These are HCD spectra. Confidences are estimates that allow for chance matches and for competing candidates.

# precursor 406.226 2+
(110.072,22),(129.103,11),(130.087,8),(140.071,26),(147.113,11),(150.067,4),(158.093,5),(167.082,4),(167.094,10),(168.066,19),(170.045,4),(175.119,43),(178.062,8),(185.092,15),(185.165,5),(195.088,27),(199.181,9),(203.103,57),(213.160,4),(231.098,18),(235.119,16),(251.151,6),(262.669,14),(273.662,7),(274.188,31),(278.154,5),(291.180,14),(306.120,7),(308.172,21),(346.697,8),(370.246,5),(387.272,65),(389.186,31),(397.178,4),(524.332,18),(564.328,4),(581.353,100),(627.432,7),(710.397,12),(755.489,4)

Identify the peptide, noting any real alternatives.
TEGHLVR - 0.99

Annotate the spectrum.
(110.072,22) [imm H],(129.103,11) [unknown],(130.087,8) [unknown],(140.071,26) [unknown],(147.113,11) [unknown],(150.067,4) [unknown],(158.093,5) [y1-NH3],(167.082,4) [unknown],(167.094,10) [int GH-CO],(168.066,19) [unknown],(170.045,4) [unknown],(175.119,43) [y1],(178.062,8) [unknown],(185.092,15) [unknown],(185.165,5) [int LV-CO],(195.088,27) [int GH],(199.181,9) [unknown],(203.103,57) [a2],(213.160,4) [int LV],(231.098,18) [b2],(235.119,16) [unknown],(251.151,6) [int HL],(262.669,14) [y4^2+],(273.662,7) [unknown],(274.188,31) [y2],(278.154,5) [unknown],(291.180,14) [y5^2+],(306.120,7) [unknown],(308.172,21) [int GHL],(346.697,8) [y6-H2O^2+],(370.246,5) [y3-NH3],(387.272,65) [y3],(389.186,31) [unknown],(397.178,4) [unknown],(524.332,18) [y4],(564.328,4) [y5-NH3],(581.353,100) [y5],(627.432,7) [unknown],(710.397,12) [y6],(755.489,4) [unknown]

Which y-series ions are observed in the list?
y1, y2, y3, y4, y5 and y6.

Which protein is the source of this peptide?
Na(+)/H(+) exchange regulatory cofactor NHE-RF3 (PDZK1, Q5T2W1), residues 30 to 36.

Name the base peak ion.
The identity of the m/z 581.353 peak is y5: the last 5 residues (GHLVR), charge 1+.

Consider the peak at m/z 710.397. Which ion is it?
The annotation at m/z 710.397 is y6, which stands for the last 6 residues (EGHLVR), charge 1+.